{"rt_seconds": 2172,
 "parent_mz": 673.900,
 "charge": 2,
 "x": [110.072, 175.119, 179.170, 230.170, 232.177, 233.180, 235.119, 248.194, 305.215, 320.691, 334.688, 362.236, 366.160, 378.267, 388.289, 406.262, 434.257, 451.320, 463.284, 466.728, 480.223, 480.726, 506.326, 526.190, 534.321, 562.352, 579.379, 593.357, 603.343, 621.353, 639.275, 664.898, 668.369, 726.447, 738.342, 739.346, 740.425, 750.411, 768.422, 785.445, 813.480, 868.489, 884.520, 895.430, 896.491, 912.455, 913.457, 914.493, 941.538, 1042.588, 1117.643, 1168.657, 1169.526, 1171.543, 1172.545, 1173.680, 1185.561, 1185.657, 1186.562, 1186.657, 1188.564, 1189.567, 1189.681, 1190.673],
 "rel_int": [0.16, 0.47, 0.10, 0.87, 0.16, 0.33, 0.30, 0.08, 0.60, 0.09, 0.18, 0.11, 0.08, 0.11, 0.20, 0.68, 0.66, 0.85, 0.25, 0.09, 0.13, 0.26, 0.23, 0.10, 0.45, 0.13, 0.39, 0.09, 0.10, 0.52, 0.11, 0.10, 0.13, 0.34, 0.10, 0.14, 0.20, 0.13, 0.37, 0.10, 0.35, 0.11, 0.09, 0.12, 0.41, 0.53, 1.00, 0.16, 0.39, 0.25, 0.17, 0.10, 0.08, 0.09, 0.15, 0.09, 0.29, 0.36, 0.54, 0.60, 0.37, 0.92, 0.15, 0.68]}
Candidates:
1) [TMTpro]-TGASFQK[TMTpro] [secure]
Modified residues: a TMTpro tag on the N-terminus and a TMTpro tag on K7
Chemical formula: C48[13C]14H101N11[15N]4O17
Calculated monoisotopic mass: 1345.7851 Da
Bonds covered: 6 of 6
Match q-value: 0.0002
Protein: Secretory carrier-associated membrane protein 3 (SCAMP3, O14828)
Protein positions: 307-313
Precursor neutral mass: 1345.785 Da
Stretches of unproven order: none
Annotation: y1 = 451.320 | b1 = 406.262 | cleaved tag = 305.215 | b4 = 621.353 | b3 = 534.321 | y2 = 579.379 | y6 = 941.538 | b5 = 768.422 | y4 = 813.480 | y3 = 726.447 | b2 = 463.284 | a3 = 506.326 | a5 = 740.425 | y2-17 = 562.352 | b5-18 = 750.411 | a1 = 378.267 | prec-18^2 = 664.898 | b4-18 = 603.343 | y5 = 884.520 | a4 = 593.357

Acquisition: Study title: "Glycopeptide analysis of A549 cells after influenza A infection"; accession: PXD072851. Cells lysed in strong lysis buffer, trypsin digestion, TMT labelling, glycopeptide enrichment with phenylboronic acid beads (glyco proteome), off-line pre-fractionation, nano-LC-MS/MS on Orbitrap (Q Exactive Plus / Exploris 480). Conditions of this sample: organism: Homo sapiens; influenza A virus; strain: A549; material: cells; fraction: F14. Proteins were digested with trypsin. Fragmented by HCD.